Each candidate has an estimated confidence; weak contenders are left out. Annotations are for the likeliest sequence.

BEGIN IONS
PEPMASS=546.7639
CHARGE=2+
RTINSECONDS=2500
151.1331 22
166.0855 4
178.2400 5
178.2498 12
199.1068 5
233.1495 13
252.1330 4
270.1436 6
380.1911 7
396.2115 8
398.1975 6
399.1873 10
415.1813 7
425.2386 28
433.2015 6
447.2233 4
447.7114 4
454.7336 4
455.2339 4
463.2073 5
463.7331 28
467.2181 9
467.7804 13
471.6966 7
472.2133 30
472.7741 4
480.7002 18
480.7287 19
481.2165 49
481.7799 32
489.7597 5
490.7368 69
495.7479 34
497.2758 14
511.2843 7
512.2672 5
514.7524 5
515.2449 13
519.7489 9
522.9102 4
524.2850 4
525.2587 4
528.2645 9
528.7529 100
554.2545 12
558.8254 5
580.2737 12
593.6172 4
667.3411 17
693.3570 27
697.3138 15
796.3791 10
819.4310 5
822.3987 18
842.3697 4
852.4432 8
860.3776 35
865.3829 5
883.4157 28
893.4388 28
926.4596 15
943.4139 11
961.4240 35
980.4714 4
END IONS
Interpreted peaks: 233.1495: y_2, 380.1911: b_3, 396.2115: y_3, 472.2133: b_8-18^2, 481.2165: b_8^2, 525.2587: y_4, 697.3138: b_6, 842.3697: b_7-18, 860.3776: b_7, 943.4139: b_8-18, 961.4240: b_8
Interpretation: EHITSEYTL, probability 0.65; EGVGPQEYTL, probability 0.30
More than one sequence is compatible with the scan.
Looks chimeric with: LPSELERSY (2+), giving 554.2545: y_4, 667.3411: y_5, 796.3791: y_6, 883.4157: y_7, 980.4714: y_8

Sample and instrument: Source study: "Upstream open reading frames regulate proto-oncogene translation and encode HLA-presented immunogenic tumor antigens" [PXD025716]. The sample was taken from Homo sapiens. Conditions of this sample: material: CD34-enriched hematopoietic progenitor cells from mobilized blood; clinical group: benign (no hematological malignancy); extract: HLA class I peptides (W6/32 immunoaffinity); method: nano-LC-MS/MS, Orbitrap Fusion Lumos, CID, positive. Digestion enzyme: none used. The data were collected using CID fragmentation.